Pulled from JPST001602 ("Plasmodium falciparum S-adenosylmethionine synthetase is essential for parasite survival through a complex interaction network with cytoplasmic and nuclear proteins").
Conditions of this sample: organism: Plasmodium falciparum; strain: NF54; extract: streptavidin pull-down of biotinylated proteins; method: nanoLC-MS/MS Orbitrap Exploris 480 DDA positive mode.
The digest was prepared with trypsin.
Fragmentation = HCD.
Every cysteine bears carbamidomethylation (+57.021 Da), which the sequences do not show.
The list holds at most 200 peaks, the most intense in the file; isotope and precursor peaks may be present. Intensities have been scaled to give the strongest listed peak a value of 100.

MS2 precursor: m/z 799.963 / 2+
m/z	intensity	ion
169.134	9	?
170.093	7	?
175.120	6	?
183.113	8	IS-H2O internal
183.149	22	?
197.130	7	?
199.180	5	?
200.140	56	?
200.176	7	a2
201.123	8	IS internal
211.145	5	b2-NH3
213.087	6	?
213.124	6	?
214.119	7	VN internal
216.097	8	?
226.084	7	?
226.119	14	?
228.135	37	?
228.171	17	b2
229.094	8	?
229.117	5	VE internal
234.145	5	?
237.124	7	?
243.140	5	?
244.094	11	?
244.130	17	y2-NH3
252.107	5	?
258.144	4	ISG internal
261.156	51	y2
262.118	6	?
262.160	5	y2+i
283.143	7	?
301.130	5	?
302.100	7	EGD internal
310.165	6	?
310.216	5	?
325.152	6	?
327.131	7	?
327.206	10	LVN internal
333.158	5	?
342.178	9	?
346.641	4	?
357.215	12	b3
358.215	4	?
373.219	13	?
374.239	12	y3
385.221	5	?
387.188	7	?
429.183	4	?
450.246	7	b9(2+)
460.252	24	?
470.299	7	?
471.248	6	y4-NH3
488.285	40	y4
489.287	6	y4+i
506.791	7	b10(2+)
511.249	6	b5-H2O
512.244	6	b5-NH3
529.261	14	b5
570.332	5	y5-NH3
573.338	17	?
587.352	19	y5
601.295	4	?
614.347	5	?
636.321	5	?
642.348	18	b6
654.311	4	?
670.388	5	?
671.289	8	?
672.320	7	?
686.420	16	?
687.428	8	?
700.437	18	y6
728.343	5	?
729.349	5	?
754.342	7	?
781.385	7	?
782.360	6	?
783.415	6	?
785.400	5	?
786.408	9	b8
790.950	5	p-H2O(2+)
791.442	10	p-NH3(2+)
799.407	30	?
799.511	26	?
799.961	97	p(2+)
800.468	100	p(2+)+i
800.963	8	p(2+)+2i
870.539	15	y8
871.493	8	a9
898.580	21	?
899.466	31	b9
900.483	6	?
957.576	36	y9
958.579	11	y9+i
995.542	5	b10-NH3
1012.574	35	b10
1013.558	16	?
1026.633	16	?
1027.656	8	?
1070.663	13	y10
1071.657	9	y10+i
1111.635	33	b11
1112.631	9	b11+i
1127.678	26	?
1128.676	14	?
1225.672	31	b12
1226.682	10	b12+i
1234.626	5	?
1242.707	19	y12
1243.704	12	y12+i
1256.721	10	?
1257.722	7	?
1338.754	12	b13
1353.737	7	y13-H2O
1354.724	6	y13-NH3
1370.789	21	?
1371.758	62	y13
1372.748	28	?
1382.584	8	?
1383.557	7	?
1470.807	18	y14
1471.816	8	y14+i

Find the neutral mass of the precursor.
Applying (m/z − 1.00728) × 2 yields 1597.911 Da.

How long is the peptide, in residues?
A total of 15 residues.

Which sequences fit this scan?
* KVEGDISGLLVNINK	very high, 99%
Likely co-fragmented peptide: NLNETQVIILSPTR (2+, m/z 799.45): 175.120 (y1) | 228.135 (b2) | 342.178 (b3) | 373.219 (y3) | 460.252 (y4) | 573.338 (y5) | 686.420 (y6) | 799.511 (y7) | 898.580 (y8) | 1026.633 (y9) | 1127.678 (y10) | 1256.721 (y11)